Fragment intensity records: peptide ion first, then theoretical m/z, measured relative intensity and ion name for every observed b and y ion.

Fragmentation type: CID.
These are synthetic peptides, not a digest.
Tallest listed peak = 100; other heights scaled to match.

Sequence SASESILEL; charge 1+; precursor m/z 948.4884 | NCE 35
(374.229,4%) y3
(375.151,4%) b4
(462.183,4%) b5
(487.313,3%) y4
(574.345,5%) y5
(575.267,20%) b6
(688.351,37%) b7
(703.387,3%) y6
(790.419,10%) y7
(817.394,100%) b8

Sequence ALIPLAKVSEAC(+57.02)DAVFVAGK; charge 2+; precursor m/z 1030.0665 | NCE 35
(374.240,4%) y4
(395.265,1%) b4
(508.349,1%) b5
(521.308,11%) y5
(579.386,7%) b6
(620.377,2%) y6
(627.295,1%) y12²⁺
(684.863,6%) b13²⁺
(691.414,12%) y7
(707.481,3%) b7
(720.382,2%) b14²⁺
(740.877,4%) y14²⁺
(776.395,6%) y15²⁺
(806.550,24%) b8
(832.937,2%) y16²⁺
(843.450,1%) b16²⁺
(881.464,100%) y17²⁺
(893.582,6%) b9
(928.503,2%) b18²⁺
(938.006,11%) y18²⁺
(957.014,2%) b19²⁺
(966.471,10%) y9
(994.548,1%) y19²⁺
(1022.624,3%) b10
(1037.508,6%) y10
(1093.662,4%) b11
(1166.551,7%) y11
(1253.583,39%) y12
(1352.651,23%) y13
(1368.719,7%) b13
(1439.756,2%) b14
(1480.746,11%) y14
(1538.825,8%) b15
(1551.784,4%) y15
(1664.868,1%) y16
(1685.893,3%) b16
(1761.920,8%) y17
(1784.962,4%) b17
(1855.999,2%) b18

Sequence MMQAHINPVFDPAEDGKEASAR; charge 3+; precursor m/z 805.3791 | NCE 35
(263.088,2%) b2
(331.185,3%) y6²⁺
(333.188,3%) y3
(359.696,6%) y7²⁺
(391.147,4%) b3
(404.225,11%) y4
(413.689,6%) b7²⁺
(417.209,4%) y8²⁺
(462.184,7%) b4
(481.731,4%) y9²⁺
(511.749,4%) b9²⁺
(517.249,7%) y10²⁺
(533.268,16%) y5
(565.775,100%) y11²⁺
(585.283,4%) b10²⁺
(599.243,16%) b5
(623.289,9%) y12²⁺
(642.797,4%) b11²⁺
(661.363,7%) y6
(691.323,10%) b12²⁺
(696.823,12%) y13²⁺
(712.327,56%) b6
(718.384,34%) y7
(726.842,7%) b13²⁺
(746.357,10%) y14²⁺
(791.363,5%) b14²⁺
(794.884,25%) y15²⁺
(826.370,28%) b7
(833.411,17%) y8
(848.877,2%) b15²⁺
(851.905,51%) y16²⁺
(877.387,3%) b16²⁺
(908.447,29%) y17²⁺
(923.423,3%) b8
(941.435,2%) b17²⁺
(962.454,15%) y9
(976.977,40%) y18²⁺
(1005.956,7%) b18²⁺
(1012.495,22%) y19²⁺
(1022.491,14%) b9
(1033.491,8%) y10
(1041.475,2%) b19²⁺
(1076.525,7%) y20²⁺
(1084.991,7%) b20²⁺
(1120.509,4%) b21²⁺
(1130.544,38%) y11
(1142.045,4%) y21²⁺
(1169.559,11%) b10
(1245.571,11%) y12
(1284.586,53%) b11
(1392.639,9%) y13
(1452.676,2%) b13
(1588.760,2%) y15
(1696.746,1%) b15

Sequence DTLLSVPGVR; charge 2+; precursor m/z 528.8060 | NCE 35
(175.119,2%) y1
(217.082,3%) b2
(330.166,19%) b3
(331.209,4%) y3
(420.769,11%) y8²⁺
(428.262,100%) y4
(443.250,41%) b4
(614.362,79%) y6
(629.350,23%) b6
(726.403,2%) b7
(727.446,31%) y7
(840.530,7%) y8
(882.493,3%) b9

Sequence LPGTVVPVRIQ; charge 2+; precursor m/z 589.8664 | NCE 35
(211.144,3%) b2
(268.166,1%) b3
(306.695,2%) y5²⁺
(356.229,1%) y6²⁺
(369.213,6%) b4
(416.262,3%) y3
(460.290,2%) b9²⁺
(468.282,16%) b5
(515.330,2%) y4
(516.832,4%) b10²⁺
(533.324,42%) y10²⁺
(567.350,23%) b6
(612.383,100%) y5
(711.451,55%) y6
(763.471,1%) b8
(810.520,23%) y7
(911.567,4%) y8
(919.572,2%) b9
(968.589,13%) y9
(1032.656,3%) b10

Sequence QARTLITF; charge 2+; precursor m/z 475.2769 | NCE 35
(166.086,35%) y1
(267.134,98%) y2
(342.214,4%) b6²⁺
(356.204,2%) b3
(375.729,7%) y6²⁺
(380.218,9%) y3
(392.737,91%) b7²⁺
(457.252,11%) b4
(570.336,15%) b5
(683.420,100%) b6
(750.451,4%) y6
(784.468,38%) b7

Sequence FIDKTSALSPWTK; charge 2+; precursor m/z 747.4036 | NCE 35
(248.160,6%) y2
(261.160,8%) b2
(346.684,2%) b6²⁺
(366.208,2%) y6²⁺
(376.187,13%) b3
(382.203,1%) b7²⁺
(401.727,5%) y7²⁺
(434.240,12%) y3
(445.243,4%) y8²⁺
(482.261,1%) b9²⁺
(495.766,4%) y9²⁺
(504.282,20%) b4
(530.787,5%) b10²⁺
(531.293,70%) y4
(559.814,30%) y10²⁺
(605.329,29%) b5
(617.327,36%) y11²⁺
(618.325,82%) y5
(623.827,13%) b11²⁺
(674.351,34%) b12²⁺
(692.361,18%) b6
(731.409,51%) y6
(763.398,16%) b7
(802.446,30%) y7
(876.483,41%) b8
(889.478,65%) y8
(963.515,48%) b9
(990.525,100%) y9
(1060.567,5%) b10
(1118.620,12%) y10
(1233.647,36%) y11
(1246.647,8%) b11
(1346.731,10%) y12
(1347.694,19%) b12

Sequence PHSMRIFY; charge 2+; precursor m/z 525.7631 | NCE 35
(182.081,19%) y1
(227.099,1%) b4²⁺
(235.119,81%) b2
(299.671,2%) y4²⁺
(305.150,3%) b5²⁺
(322.151,3%) b3
(329.150,7%) y2
(361.692,4%) b6²⁺
(408.707,2%) y6²⁺
(435.226,62%) b7²⁺
(453.191,2%) b4
(477.237,88%) y7²⁺
(598.335,3%) y4
(609.293,3%) b5
(722.377,8%) b6
(729.375,11%) y5
(816.407,100%) y6
(869.445,29%) b7
(953.466,4%) y7

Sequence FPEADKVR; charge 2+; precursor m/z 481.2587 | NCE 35
(175.119,3%) y1
(245.128,6%) b2
(274.187,2%) y2
(294.677,2%) y5²⁺
(359.198,8%) y6²⁺
(374.171,5%) b3
(402.282,14%) y3
(407.725,100%) y7²⁺
(445.208,4%) b4
(517.309,5%) y4
(560.235,8%) b5
(588.346,14%) y5
(688.330,1%) b6
(717.389,20%) y6
(787.398,2%) b7
(814.442,5%) y7

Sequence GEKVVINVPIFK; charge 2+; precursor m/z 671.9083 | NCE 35
(294.181,6%) y2
(313.697,2%) b6²⁺
(315.166,6%) b3
(359.218,1%) y6²⁺
(407.265,2%) y3
(414.235,41%) b4
(415.760,6%) y7²⁺
(468.779,2%) b9²⁺
(504.318,44%) y4
(513.303,24%) b5
(514.829,5%) y9²⁺
(525.321,3%) b10²⁺
(578.876,23%) y10²⁺
(598.856,9%) b11²⁺
(603.386,13%) y5
(626.387,20%) b6
(643.398,37%) y11²⁺
(717.429,32%) y6
(740.430,7%) b7
(830.513,65%) y7
(839.499,21%) b8
(929.582,100%) y8
(936.551,2%) b9
(1028.650,41%) y9
(1049.635,7%) b10
(1156.745,1%) y10
(1196.704,7%) b11

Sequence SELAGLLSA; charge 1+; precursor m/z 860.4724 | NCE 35
(330.166,2%) b3
(458.225,3%) b5
(460.277,4%) y5
(531.314,6%) y6
(571.309,38%) b6
(644.398,10%) y7
(684.393,100%) b7
(771.425,71%) b8

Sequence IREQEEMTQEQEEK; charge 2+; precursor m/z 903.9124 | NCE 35
(270.192,4%) b2
(276.155,10%) y2
(399.235,7%) b3
(405.198,7%) y3
(509.237,2%) b8²⁺
(527.294,13%) b4
(533.257,23%) y4
(573.266,2%) b9²⁺
(637.788,4%) b10²⁺
(640.769,2%) y10²⁺
(656.336,42%) b5
(662.299,27%) y5
(701.817,4%) b11²⁺
(766.338,12%) b12²⁺
(769.320,2%) y12²⁺
(785.379,75%) b6
(790.358,16%) y6
(830.860,14%) b13²⁺
(847.370,9%) y13²⁺
(891.405,32%) y7
(916.419,45%) b7
(1017.467,40%) b8
(1022.446,41%) y8
(1145.526,65%) b9
(1151.489,31%) y9
(1274.568,100%) b10
(1280.531,9%) y10
(1402.627,41%) b11
(1408.590,4%) y11
(1531.669,69%) b12
(1537.632,13%) y12
(1660.712,36%) b13

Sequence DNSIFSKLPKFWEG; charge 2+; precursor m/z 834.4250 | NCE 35
(317.109,9%) b3
(391.161,9%) y3
(430.193,6%) b4
(538.230,6%) y4
(577.262,6%) b5
(619.832,9%) y10²⁺
(639.348,9%) b11²⁺
(664.294,9%) b6
(666.325,9%) y5
(676.374,6%) y11²⁺
(719.890,14%) y12²⁺
(732.388,20%) b12²⁺
(763.377,100%) y6
(776.912,57%) y13²⁺
(792.389,17%) b7
(876.461,40%) y7
(905.473,71%) b8
(1002.525,6%) b9
(1004.556,20%) y8
(1091.588,34%) y9
(1130.620,14%) b10
(1238.657,43%) y10
(1277.689,23%) b11